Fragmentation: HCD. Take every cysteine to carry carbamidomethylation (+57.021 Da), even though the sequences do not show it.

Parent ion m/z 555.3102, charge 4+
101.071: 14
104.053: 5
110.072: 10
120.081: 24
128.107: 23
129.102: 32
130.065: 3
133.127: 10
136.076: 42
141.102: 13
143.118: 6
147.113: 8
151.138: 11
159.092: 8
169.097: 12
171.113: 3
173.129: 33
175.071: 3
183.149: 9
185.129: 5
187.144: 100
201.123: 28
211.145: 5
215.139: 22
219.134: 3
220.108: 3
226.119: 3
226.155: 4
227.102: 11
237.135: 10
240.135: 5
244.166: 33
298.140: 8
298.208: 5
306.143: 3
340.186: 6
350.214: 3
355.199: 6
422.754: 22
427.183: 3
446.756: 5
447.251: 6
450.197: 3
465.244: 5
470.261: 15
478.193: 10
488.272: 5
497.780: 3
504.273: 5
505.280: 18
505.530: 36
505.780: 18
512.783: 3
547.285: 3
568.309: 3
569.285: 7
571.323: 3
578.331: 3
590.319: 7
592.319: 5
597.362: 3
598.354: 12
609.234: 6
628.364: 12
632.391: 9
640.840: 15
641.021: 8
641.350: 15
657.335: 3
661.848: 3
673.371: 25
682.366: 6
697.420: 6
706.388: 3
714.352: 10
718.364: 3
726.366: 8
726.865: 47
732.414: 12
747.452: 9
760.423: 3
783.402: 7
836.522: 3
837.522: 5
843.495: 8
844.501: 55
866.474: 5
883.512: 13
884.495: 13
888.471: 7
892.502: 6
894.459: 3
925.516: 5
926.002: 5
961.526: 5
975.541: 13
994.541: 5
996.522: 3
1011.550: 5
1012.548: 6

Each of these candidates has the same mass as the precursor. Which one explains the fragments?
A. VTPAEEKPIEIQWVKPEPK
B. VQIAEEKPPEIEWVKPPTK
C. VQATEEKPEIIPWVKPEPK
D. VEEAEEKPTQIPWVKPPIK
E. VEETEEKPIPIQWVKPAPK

Final answer: A, VTPAEEKPIEIQWVKPEPK. b and y ions with a match: 12 for A, 2 for B, 6 for C, 1 for D and 2 for E.

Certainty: 99%
Interpreted peaks: 147.113 = y1, 244.166 = y2, 470.261 = y4, 598.354 = y5, 697.420 = y6, 883.512 = y7, 1011.550 = y8, 732.414 = y12^2+, 925.516 = y15^2+, 641.021 = y16^3+, 673.371 = y17^3+, 505.280 = y17^4+, 201.123 = b2, 129.102 = y1-H2O, 226.155 = y2-H2O, 355.199 = y3-H2O, 866.474 = y7-NH3, 994.541 = y8-NH3, 497.780 = y8-NH3^2+, 173.129 = a2, 298.140 = PAE internal, 340.186 = PIE internal, 427.183 = PAEE internal, 101.071 = imm. Q, 159.092 = imm. W, 505.530 = y17^4+ 13C, 505.780 = y17^4+ 13C2, 641.350 = y16^3+ 13C, 1012.548 = y8 13C